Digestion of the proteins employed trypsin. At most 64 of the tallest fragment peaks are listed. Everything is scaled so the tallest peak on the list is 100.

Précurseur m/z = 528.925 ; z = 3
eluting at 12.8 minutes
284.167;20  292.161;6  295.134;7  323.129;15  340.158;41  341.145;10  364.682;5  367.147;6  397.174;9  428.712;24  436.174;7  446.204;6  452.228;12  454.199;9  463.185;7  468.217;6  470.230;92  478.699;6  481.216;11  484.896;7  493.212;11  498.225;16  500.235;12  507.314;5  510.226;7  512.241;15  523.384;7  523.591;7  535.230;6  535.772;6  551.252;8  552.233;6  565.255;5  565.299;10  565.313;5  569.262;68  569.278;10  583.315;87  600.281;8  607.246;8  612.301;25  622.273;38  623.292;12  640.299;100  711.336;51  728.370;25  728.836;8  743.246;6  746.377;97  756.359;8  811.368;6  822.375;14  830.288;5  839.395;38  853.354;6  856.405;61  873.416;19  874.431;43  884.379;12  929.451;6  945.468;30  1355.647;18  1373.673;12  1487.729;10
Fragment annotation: 284.167 y2 +HK; 470.230 y4 +GE; 583.315 y5 +I; 292.161 y5++; 746.377 y6 +Y; 874.431 y7 +Q; 945.468 y8 +A; 1373.673 y13; 1487.729 y14 +N; 340.158 b3 +PNQ; 397.174 b4 +G; 498.225 b5 +T; 569.262 b6 +A; 640.299 b7 +A; 711.336 b8 +A; 839.395 b9 +Q; 452.228 y4-H2O; 565.299 y5-H2O; 728.370 y6-H2O; 364.682 y6-H2O++; 428.712 y7-H2O++; 1355.647 y13-H2O; 323.129 b3-NH3; 551.252 b6-H2O; 552.233 b6-NH3; 822.375 b9-NH3; 612.301 a7
Peptide call: PNQGTAAAQYIGEHK [almost certain]
Modifications: none | Molecular formula: C68H105N21O23 | Explained intensity: 70% | Cleavages seen: 12 of 14 | Specificity: one end was not made by the enzyme | Order not fixed by the main ion series: G12-E13, H14-K15